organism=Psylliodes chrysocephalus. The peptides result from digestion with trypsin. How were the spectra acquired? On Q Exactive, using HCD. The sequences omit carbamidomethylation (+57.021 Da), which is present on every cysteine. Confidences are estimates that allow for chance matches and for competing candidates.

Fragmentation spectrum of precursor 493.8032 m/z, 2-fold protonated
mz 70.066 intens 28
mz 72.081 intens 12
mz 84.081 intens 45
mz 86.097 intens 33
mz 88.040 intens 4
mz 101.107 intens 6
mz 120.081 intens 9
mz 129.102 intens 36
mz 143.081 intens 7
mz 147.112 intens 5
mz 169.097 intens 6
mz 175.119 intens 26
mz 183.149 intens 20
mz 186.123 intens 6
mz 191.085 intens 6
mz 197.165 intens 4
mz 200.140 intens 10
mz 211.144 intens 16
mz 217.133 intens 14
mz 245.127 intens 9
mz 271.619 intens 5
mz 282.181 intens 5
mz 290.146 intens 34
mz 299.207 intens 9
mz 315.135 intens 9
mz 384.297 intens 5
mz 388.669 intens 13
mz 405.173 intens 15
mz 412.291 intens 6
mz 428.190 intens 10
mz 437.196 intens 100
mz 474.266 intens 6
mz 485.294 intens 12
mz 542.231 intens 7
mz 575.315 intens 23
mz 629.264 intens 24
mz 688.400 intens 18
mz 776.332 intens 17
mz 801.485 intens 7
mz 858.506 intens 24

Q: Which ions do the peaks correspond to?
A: {"175.12": "y1 +R", "474.27": "y4 +AVE", "575.32": "y5 +T", "688.40": "y6 +I", "801.49": "y7 +I", "858.51": "y8 +G", "186.12": "b2 +KG", "299.21": "b3 +I", "412.29": "b4 +I", "169.10": "b2-NH3", "282.18": "b3-NH3", "101.11": "a1", "384.30": "a4", "485.29": "precursor-NH3²⁺", "72.08": "V immonium", "84.08": "K-NH3 immonium", "86.10": "L/I immonium"}

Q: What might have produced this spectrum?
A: KGIITAVER
Chance of being right: 99%

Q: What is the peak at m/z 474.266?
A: The m/z 474.266 peak is y4, meaning the last 4 residues (AVER), charge 1+.

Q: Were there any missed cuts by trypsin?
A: Yes; the enzyme missed 1, after K1.

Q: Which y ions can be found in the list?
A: y1, y4, y5, y6, y7 and y8.

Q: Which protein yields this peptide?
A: Heat shock protein 60 (PSYICH_LOCUS5793, A0A9P0CME0), residues 142 to 150.